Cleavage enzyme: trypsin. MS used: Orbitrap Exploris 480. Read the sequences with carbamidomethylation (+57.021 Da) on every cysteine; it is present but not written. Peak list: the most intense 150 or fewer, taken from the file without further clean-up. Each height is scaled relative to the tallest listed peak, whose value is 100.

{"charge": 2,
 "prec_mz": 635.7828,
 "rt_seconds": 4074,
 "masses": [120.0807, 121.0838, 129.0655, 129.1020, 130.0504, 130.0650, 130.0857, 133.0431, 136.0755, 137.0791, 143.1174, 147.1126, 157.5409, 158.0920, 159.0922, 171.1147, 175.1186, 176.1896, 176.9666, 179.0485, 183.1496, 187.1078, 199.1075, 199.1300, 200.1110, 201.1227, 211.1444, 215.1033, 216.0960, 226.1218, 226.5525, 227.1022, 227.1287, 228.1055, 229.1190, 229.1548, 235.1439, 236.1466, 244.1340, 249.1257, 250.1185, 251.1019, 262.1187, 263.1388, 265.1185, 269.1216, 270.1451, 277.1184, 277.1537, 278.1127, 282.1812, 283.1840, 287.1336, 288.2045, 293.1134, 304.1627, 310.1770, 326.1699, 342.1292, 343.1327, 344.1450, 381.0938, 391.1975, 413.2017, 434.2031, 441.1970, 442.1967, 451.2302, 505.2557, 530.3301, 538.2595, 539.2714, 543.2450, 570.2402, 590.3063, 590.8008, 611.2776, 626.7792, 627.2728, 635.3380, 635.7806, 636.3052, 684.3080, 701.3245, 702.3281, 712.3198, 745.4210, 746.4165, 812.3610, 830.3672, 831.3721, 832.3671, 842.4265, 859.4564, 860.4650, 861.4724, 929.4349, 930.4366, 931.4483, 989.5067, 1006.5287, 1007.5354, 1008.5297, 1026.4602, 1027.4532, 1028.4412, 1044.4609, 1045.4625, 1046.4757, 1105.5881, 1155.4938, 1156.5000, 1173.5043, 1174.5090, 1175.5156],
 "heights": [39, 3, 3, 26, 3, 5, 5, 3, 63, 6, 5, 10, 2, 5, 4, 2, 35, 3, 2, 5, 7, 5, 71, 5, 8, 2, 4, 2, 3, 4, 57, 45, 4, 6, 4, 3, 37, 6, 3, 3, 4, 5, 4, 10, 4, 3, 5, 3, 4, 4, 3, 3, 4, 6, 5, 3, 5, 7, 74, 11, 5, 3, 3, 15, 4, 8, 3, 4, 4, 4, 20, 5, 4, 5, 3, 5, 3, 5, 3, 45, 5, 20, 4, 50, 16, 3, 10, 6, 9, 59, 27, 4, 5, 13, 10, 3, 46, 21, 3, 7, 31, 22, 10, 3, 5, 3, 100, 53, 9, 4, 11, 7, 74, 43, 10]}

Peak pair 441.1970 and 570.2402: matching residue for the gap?
The two peaks differ by 129.0432; this matches glutamate (E), residue mass 129.0426.

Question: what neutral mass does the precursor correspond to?
A neutral mass of 1269.551 Da follows from (m/z − 1.00728) × 2.

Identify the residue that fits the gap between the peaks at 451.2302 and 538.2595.
The interval measures 87.0293 and matches serine (S), residue mass 87.0320.

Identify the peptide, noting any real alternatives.
PEDVEYSFER
Certainty: confident
Alternatives: none

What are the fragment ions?
120.0807 (imm(F)) | 121.0838 (imm(F)+i) | 136.0755 (imm(Y)) | 137.0791 (imm(Y)+i) | 158.0920 (y1-NH3) | 175.1186 (y1) | 187.1078 (DV-CO internal) | 199.1075 (a2) | 200.1110 (a2+i) | 201.1227 (VE-CO internal) | 215.1033 (DV internal) | 227.1022 (b2) | 228.1055 (b2+i) | 229.1190 (VE internal) | 251.1019 (YS internal) | 265.1185 (EY-CO internal) | 277.1184 (FE internal) | 287.1336 (y2-NH3) | 293.1134 (EY internal) | 304.1627 (y2) | 342.1292 (b3) | 343.1327 (b3+i) | 344.1450 (EDV internal) | 413.2017 (a4) | 434.2031 (y3-NH3) | 441.1970 (b4) | 442.1967 (b4+i) | 451.2302 (y3) | 538.2595 (y4) | 570.2402 (b5) | 626.7792 (precursor-H2O^2) | 627.2728 (precursor-NH3^2) | 635.7806 (precursor^2) | 701.3245 (y5) | 702.3281 (y5+i) | 812.3610 (y6-H2O) | 830.3672 (y6) | 831.3721 (y6+i) | 929.4349 (y7) | 930.4366 (y7+i) | 931.4483 (y7+2i) | 1026.4602 (y8-H2O) | 1044.4609 (y8) | 1045.4625 (y8+i) | 1155.4938 (y9-H2O) | 1156.5000 (y9-H2O+i) | 1173.5043 (y9) | 1174.5090 (y9+i) | 1175.5156 (y9+2i)

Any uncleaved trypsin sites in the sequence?
None were missed.

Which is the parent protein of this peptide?
ABC-type dipeptide transport system, periplasmic component (Ferpe_2007, H9UEW1), residues 110 to 119 (shared; other genes: 1).

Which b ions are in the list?
b2, b3, b4 and b5.